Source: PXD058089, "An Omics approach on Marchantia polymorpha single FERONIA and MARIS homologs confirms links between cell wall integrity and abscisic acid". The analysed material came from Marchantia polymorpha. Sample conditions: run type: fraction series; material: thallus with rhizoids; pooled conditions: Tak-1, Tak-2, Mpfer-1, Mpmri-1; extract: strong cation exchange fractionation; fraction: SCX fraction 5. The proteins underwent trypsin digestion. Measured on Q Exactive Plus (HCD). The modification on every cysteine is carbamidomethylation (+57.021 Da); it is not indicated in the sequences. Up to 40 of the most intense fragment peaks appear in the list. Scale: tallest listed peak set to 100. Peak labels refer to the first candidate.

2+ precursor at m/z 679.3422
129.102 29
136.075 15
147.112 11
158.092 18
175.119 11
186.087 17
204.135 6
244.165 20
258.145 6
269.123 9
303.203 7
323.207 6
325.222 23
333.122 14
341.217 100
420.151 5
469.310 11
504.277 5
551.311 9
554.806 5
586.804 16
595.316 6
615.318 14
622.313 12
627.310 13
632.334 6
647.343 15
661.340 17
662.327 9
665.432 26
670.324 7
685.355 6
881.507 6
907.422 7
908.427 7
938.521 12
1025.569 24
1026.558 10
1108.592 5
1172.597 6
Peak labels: 129.102 is y1-H2O, 147.112 is y1, 158.092 is a2, 186.087 is b2, 244.165 is y2, 269.123 is b3-CH4SO, 323.207 is y3-H2O, 325.222 is internal-PVK, 333.122 is b3, 341.217 is y3, 420.151 is b4, 469.310 is y4, 504.277 is y10-H2O^2, 554.806 is y11-CH4SO^2, 586.804 is y11^2, 622.313 is y12^2, 647.343 is prec-CH4SO^2, 665.432 is y6, 670.324 is prec-H2O^2, 881.507 is y8, 938.521 is y9, 1025.569 is y10, 1108.592 is y11-CH4SO, 1172.597 is y11
Top hit: NAM[Oxidation]SGSEPVKPPK (0.99)
PTMs: oxidation on M3
Elemental formula: C57H96N16O20S
Intensity explained: 73%
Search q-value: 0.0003
Protein match: Uncharacterized protein (Mp_3g18840, A0AAF6B2C0)
Location: 38-50
Taxon: Marchantia polymorpha
Precursor neutral mass: 1356.670 Da
Stretches of unproven order: S6-E7, P8-V9